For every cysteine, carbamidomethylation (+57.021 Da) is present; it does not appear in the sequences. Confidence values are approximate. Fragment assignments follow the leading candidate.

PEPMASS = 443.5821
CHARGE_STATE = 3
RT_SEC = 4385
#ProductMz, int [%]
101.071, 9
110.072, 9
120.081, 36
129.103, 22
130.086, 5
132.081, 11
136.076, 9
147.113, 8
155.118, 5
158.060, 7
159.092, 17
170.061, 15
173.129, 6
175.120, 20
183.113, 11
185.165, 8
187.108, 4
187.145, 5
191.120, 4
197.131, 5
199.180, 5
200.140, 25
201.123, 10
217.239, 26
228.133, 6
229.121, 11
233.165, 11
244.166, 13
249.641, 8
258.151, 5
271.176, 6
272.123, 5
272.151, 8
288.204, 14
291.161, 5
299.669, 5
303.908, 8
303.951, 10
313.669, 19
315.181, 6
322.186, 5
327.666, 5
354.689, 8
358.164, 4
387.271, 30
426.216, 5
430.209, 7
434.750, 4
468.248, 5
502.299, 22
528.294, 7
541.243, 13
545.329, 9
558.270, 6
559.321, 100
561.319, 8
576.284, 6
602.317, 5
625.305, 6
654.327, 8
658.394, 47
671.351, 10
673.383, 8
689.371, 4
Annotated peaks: 175.120 is y1, 288.204 is y2, 387.271 is y3, 502.299 is y4, 559.321 is y5, 658.394 is y6, 315.181 is b2, 430.209 is b3, 272.151 is b4(2+), 671.351 is b5, 271.176 is y2-NH3, 654.327 is b5-NH3, 327.666 is b5-NH3(2+), 272.123 is internal-VGD, 101.071 is immonium Q, 159.092 is immonium W
Proposed sequence: WKDIQVGDVIR 99%
Modifications: none | Intensity explained: 42% | Bonds covered: 9 of 10 | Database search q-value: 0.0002 | Observed mass: 1327.724 Da | Order not fixed by the main ion series: W1-K2

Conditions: Sample: Mus musculus. Sample conditions: genotype: wild type; health: healthy. The proteins had been digested by trypsin. Instrument: Q Exactive HF-X (fragmentation by HCD).